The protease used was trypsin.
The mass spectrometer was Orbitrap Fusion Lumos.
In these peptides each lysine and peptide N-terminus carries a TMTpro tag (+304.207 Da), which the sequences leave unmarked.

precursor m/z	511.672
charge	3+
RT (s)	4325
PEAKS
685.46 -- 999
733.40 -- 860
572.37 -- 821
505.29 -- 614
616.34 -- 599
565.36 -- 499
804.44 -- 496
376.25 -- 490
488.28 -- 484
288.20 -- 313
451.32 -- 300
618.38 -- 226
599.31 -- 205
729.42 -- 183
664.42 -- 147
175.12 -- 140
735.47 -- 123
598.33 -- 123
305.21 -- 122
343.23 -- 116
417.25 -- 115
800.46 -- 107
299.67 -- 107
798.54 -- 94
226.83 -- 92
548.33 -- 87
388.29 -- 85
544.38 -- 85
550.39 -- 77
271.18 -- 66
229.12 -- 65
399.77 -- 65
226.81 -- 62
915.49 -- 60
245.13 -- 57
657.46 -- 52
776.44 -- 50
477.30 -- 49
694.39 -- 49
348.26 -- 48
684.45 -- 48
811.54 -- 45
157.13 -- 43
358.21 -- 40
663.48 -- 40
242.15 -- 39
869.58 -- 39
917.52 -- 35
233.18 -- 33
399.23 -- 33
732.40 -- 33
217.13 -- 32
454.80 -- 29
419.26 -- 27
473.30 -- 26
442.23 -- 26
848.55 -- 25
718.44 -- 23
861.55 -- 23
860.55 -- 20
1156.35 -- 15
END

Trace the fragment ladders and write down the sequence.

The precursor's neutral mass is 1531.994 Da, given m/z 511.672 and charge 3+.

Take water plus a proton (19.018) as the start and read the y series from the C-terminus:
y1 451.32: +432.30 = K(+304.21)
y2 565.36: +114.04 = N
y4 735.47: +170.11 = perhaps A + V, or G + L/I (order unknown)
y5 848.55: +113.08 = L/I
Spacing between the final y ion and MH+: 684.45 = a gap, not read here

b ladder, read from the N-terminal end, beginning with a proton (1.007):
b1 376.25: +375.24 = A with the terminal +304.21
b2 473.30: +97.05 = P
b3 572.37: +99.07 = V
b4 685.46: +113.09 = L/I
b5 798.54: +113.08 = L/I
b6 869.58: +71.04 = A
Interval from the last b ion to the full peptide (MH+ less H2O): 645.41 = a gap, not read here

Joining the ladders at b 869.58 and y 565.36: 99.07 = V

APVILAVNK matches; calculated mass 1531.995 Da. The ladders do not distinguish L from I.

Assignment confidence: high, 99%
Fragment matches: intact tag = 305.21 | a1+ = 348.26 | b1+ = 376.25 | y1+ = 451.32 | b2+ = 473.30 | a3+ = 544.38 | y2-NH3+ = 548.33 | y2+ = 565.36 | b3+ = 572.37 | a4+ = 657.46 | b4+ = 685.46 | y4-NH3+ = 718.44 | y4+ = 735.47 | b5+ = 798.54 | y5+ = 848.55 | b6+ = 869.58
Likely also present: AELDALQAEIR (3+, m/z 511.62): y1+ = 175.12 | y2+ = 288.20 | y3+ = 417.25 | y4+ = 488.28 | b2+ = 505.29 | y5+ = 616.34 | b3+ = 618.38 | y6+ = 729.42 | b4+ = 733.40 | y7+ = 800.46 | b5+ = 804.44 | y8+ = 915.49 | b6+ = 917.52